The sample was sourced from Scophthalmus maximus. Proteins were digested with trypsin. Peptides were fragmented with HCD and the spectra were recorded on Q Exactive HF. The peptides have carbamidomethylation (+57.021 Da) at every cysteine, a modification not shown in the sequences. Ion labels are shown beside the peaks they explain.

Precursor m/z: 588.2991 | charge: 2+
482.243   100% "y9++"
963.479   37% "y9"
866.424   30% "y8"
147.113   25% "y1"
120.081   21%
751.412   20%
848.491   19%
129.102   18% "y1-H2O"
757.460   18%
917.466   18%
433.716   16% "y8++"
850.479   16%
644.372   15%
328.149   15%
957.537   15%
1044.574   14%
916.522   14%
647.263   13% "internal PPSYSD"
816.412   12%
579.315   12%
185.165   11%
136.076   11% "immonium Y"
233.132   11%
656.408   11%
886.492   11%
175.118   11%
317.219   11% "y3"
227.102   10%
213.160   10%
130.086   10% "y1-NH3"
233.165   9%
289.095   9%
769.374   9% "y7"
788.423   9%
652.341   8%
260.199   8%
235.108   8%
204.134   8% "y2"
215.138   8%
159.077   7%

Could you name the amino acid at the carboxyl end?
Lysine, symbol K.

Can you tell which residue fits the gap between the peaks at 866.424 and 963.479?
Measured gap 97.055 versus residue mass 97.053: a match to proline (P).

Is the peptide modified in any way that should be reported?
Yes, this peptide carries acetylation on the N-terminus.

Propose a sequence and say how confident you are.
(+42.01)-AVPPSYSDLGK
Match confidence: 0.99
Alternative assignments: none found

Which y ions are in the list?
y1, y2, y3, y7, y8 and y9.